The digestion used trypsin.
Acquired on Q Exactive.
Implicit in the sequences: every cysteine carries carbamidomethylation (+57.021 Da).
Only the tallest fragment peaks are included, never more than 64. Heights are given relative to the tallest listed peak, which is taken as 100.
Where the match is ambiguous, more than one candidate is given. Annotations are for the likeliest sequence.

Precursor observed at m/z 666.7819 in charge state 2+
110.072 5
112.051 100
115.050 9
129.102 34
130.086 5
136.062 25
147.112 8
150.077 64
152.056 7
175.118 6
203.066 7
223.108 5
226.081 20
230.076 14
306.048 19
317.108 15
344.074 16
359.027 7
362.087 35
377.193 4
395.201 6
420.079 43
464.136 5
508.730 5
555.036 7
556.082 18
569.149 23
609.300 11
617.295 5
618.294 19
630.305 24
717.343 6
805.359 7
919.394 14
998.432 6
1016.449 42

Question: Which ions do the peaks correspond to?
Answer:
147.112 y1
630.305 y5
717.343 y6
919.394 y8
1016.449 y9
508.730 y9^2
115.050 b2
230.076 b3
317.108 b4
129.102 y1-H2O
130.086 y1-NH3
998.432 y9-H2O

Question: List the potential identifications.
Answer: GGDSPDSSPEEQK
Estimated confidence: 99%